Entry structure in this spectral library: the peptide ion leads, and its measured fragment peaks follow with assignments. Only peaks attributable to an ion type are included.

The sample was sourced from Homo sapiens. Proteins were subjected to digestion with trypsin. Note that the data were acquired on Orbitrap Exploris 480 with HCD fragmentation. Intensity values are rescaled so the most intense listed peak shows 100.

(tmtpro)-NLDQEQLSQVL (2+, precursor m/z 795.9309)
(775.426 100) = b4 / (647.369 84) = b3 / (532.343 83) = b2 / (904.472 81) = b5 / (305.215 77) = whole tag /
(419.259 40) = b1 / (1032.526 35) = b6
Chance of being right: 99%

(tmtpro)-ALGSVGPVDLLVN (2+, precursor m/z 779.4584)
(789.481 100) = b6 / (369.177 94) = int GPVD / (312.156 81) = int PVD / (732.458 79) = b5 / (633.389 66) = b4 /
(714.447 45) = b5-18 / (376.253 41) = b1 / (1100.630 36) = b9 / (615.378 32) = b4-18 / (704.463 27) = a5 /
(546.359 25) = b3
Chance of being right: 99%

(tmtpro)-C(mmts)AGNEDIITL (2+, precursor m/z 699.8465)
(940.382 100) = b6 / (233.150 27) = y2 / (525.248 26) = b2 / (696.313 25) = b4 / (454.211 24) = b1 /
(582.269 21) = b3 / (215.139 16) = y2-18 / (825.355 11) = b5 / (305.215 10) = whole tag / (1053.465 8) = b7 /
(923.358 7) = b6-17 / (497.254 5) = a2 / (797.360 5) = a5 / (244.093 4) = int NE / (922.371 4) = b6-18 /
(426.217 4) = a1 / (227.066 3) = int ED-18 / (245.077 2) = int ED / (243.109 2) = int AGN / (172.072 2) = int GN /
(668.318 2) = a4 / (1025.473 2) = a7 / (328.222 2) = y3-18 / (808.330 2) = b5-17
Chance of being right: 99%

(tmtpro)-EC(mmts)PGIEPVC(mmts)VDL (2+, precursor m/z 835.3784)
(737.328 100) = b4 / (979.455 81) = b6 / (197.129 68) = int PV / (169.134 67) = int PV-28 / (850.411 50) = b5 /
(434.257 47) = b1 / (583.254 33) = b2 / (247.129 27) = y2 / (346.126 22) = int PVC(mmts) / (822.419 19) = a5 /
(555.259 12) = a2 / (305.215 9) = whole tag
Chance of being right: 99%